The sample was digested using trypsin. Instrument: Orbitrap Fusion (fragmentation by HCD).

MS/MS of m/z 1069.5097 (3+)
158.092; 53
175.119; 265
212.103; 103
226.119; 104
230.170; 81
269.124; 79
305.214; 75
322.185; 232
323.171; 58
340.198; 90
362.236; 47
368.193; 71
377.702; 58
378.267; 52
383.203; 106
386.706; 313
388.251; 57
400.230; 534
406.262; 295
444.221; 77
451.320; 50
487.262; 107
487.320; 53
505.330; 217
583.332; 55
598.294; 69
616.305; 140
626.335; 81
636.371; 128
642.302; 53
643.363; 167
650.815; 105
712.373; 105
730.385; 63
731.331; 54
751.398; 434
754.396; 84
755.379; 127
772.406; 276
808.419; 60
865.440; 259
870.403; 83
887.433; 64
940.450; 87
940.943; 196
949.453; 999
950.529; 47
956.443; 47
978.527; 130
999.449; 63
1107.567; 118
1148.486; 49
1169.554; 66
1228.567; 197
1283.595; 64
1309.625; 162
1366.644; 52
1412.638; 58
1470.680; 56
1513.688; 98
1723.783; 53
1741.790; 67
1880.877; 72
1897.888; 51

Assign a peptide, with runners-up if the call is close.
(tmtpro)-TVMDGGLESDGPNVTENGLEDESRPQR
Probability: 0.99

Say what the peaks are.
y1-NH3 at 158.092; y1 at 175.119; int PN at 212.103; int PQ at 226.119; int GPN at 269.124; cleaved tag at 305.214; y5^2+ at 322.185; int GPNV at 368.193; y6-H2O^2+ at 377.702; a1 at 378.267; y3-NH3 at 383.203; y6^2+ at 386.706; y3 at 400.230; b1 at 406.262; y7^2+ at 444.221; b2-H2O at 487.320; b2 at 505.330; y5-NH3 at 626.335; b3 at 636.371; y11-NH3^2+ at 642.302; y5 at 643.363; y11^2+ at 650.815; b4 at 751.398; y6-H2O at 754.396; y6-NH3 at 755.379; y6 at 772.406; b5 at 808.419; b6 at 865.440; y7-NH3 at 870.403; y7 at 887.433; y17-H2O^2+ at 940.450; y17-NH3^2+ at 940.943; y17^2+ at 949.453; a7 at 950.529; b7 at 978.527; y8-NH3 at 999.449; b8 at 1107.567; y10-NH3 at 1169.554; y23^2+ at 1228.567; y11-NH3 at 1283.595; b10 at 1309.625; b11 at 1366.644; y12-NH3 at 1412.638; y13-NH3 at 1513.688; y17-NH3 at 1880.877; y17 at 1897.888

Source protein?
FMR1 autosomal homolog 2 (Fxr2, A0A8J8YNR6), residues 634 to 660 (shared; other genes: 1).

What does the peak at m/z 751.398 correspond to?
m/z 751.398 is due to b4, that is, the first 4 residues (TVMD), charge 1+.

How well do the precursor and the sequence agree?
Expected m/z 1069.5112; deviation -1.4 ppm.